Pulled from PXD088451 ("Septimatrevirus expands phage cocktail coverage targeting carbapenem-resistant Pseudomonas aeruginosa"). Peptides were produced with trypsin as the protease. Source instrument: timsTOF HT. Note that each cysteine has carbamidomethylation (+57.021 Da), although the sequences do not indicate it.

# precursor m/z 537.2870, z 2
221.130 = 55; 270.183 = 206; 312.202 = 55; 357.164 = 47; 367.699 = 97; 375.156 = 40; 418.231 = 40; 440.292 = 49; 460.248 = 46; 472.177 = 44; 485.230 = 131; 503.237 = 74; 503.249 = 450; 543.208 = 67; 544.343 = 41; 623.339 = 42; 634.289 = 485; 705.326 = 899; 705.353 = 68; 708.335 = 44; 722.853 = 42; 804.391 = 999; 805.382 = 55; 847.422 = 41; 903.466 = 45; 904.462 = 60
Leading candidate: GLVVAMPDGSK [secure, 99%]
Formula: C46H80N12O15S
Theoretical neutral mass: 1072.5587 Da
Precursor mass error: +0.7 ppm
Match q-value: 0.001
Source protein: Tail fiber protein (A0A6M4B9N9)
Matched peaks:
221.130 = 55 <unassigned>; 270.183 = 206 <b3>; 312.202 = 55 <unassigned>; 357.164 = 47 <unassigned>; 367.699 = 97 <unassigned>; 375.156 = 40 <unassigned>; 418.231 = 40 <unassigned>; 440.292 = 49 <b5>; 460.248 = 46 <unassigned>; 472.177 = 44 <unassigned>; 485.230 = 131 <y5-H2O>; 503.237 = 74 <unassigned>; 503.249 = 450 <y5>; 543.208 = 67 <unassigned>; 544.343 = 41 <unassigned>; 623.339 = 42 <unassigned>; 634.289 = 485 <y6>; 705.326 = 899 <y7>; 705.353 = 68 <unassigned>; 708.335 = 44 <unassigned>; 722.853 = 42 <unassigned>; 804.391 = 999 <y8>; 805.382 = 55 <unassigned>; 847.422 = 41 <unassigned>; 903.466 = 45 <y9>; 904.462 = 60 <unassigned>